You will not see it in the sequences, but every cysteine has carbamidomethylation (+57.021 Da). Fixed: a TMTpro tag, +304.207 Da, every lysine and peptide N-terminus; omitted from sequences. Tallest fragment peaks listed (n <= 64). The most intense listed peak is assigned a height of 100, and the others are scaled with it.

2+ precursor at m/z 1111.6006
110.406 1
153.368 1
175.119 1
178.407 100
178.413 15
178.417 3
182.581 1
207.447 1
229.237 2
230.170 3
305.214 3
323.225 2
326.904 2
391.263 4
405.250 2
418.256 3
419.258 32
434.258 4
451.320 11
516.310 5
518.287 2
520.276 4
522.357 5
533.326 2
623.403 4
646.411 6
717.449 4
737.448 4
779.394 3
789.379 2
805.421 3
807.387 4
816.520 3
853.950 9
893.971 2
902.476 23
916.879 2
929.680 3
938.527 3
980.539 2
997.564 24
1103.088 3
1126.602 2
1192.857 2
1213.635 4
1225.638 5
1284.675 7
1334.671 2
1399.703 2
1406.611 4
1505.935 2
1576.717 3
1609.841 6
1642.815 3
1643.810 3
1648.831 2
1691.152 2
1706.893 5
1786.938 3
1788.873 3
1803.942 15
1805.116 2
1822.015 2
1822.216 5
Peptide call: NPPPLDASEPYNTAK
Certainty: 0.99
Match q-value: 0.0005
Peak annotations:
110.406 1 unassigned
153.368 1 unassigned
175.119 1 unassigned
178.407 100 unassigned
178.413 15 unassigned
178.417 3 unassigned
182.581 1 unassigned
207.447 1 unassigned
229.237 2 unassigned
230.170 3 unassigned
305.214 3 whole tag
323.225 2 unassigned
326.904 2 unassigned
391.263 4 a1+
405.250 2 internal PPPL
418.256 3 unassigned
419.258 32 b1+
434.258 4 unassigned
451.320 11 y1+
516.310 5 b2+
518.287 2 unassigned
520.276 4 internal PPPLD
522.357 5 y2+
533.326 2 unassigned
623.403 4 y3+
646.411 6 unassigned
717.449 4 unassigned
737.448 4 y4+
779.394 3 unassigned
789.379 2 unassigned
805.421 3 y12++
807.387 4 unassigned
816.520 3 unassigned
853.950 9 y13++
893.971 2 y14-NH3++
902.476 23 y14++
916.879 2 unassigned
929.680 3 unassigned
938.527 3 b6+
980.539 2 y6-NH3+
997.564 24 y6+
1103.088 3 parent-NH3++
1126.602 2 y7+
1192.857 2 unassigned
1213.635 4 y8+
1225.638 5 b9+
1284.675 7 y9+
1334.671 2 unassigned
1399.703 2 y10+
1406.611 4 unassigned
1505.935 2 unassigned
1576.717 3 unassigned
1609.841 6 y12+
1642.815 3 unassigned
1643.810 3 unassigned
1648.831 2 unassigned
1691.152 2 unassigned
1706.893 5 y13+
1786.938 3 unassigned
1788.873 3 unassigned
1803.942 15 y14+
1805.116 2 unassigned
1822.015 2 unassigned
1822.216 5 unassigned

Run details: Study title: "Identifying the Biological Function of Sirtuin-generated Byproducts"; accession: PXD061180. The analysed material came from Homo sapiens. Conditions of this sample: strain: HCT116; material: cell lysate; extract: soluble fraction after 48-58 °C heat gradient; multiplexed treatments: water control, O-acetyl-ADP-ribose, ADP-ribose, nicotinamide, NAD, AMP (1 mM each). Digestion protease: trypsin. Instrument: Orbitrap Fusion Lumos (fragmentation by HCD).